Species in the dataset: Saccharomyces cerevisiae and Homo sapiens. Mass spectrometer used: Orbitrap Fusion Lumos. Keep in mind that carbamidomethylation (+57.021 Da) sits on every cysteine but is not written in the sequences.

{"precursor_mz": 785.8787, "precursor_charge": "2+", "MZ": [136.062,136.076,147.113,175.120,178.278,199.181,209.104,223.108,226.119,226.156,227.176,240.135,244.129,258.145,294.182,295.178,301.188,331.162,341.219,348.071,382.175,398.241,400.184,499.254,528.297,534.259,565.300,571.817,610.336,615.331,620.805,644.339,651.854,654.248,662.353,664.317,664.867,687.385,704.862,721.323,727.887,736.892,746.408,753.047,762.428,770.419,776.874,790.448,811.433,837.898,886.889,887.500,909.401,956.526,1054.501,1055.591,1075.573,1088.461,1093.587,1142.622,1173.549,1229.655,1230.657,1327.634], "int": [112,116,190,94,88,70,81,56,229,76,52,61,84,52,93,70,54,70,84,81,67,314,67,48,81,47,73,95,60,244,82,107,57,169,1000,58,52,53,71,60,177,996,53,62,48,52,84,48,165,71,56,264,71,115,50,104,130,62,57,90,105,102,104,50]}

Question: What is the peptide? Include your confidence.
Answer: GSVSSVS[Phospho]PKPPSSFK
Confidence: secure
Alternatives: none

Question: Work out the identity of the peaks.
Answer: 147.113: y1+ | 226.119: b3-H2O+ | 226.156: int. PK | 244.129: b3+ | 294.182: y2+ | 331.162: b4+ | 400.184: b5-H2O+ | 499.254: b6-H2O+ | 528.297: y10-H3PO4++ | 565.300: y5+ | 571.817: y11-H3PO4++ | 615.331: y12-H3PO4++ | 620.805: y11++ | 644.339: y6-H2O+ | 662.353: y6+ | 664.317: y12++ | 664.867: y13-H3PO4++ | 736.892: prec-H3PO4++ | 776.874: prec-H2O++ | 790.448: y7+ | 811.433: b9-H3PO4+ | 887.500: y8+ | 909.401: b9+ | 956.526: y9-H3PO4+ | 1054.501: y9+ | 1055.591: y10-H3PO4+ | 1142.622: y11-H3PO4+ | 1229.655: y12-H3PO4+ | 1230.657: y12-H3PO4+ isotope | 1327.634: y12+

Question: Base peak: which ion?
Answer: The peak at m/z 662.353 is assigned to y6+, which represents the last 6 residues (PPSSFK), charge 1+.

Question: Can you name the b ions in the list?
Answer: b3, b4 and b9.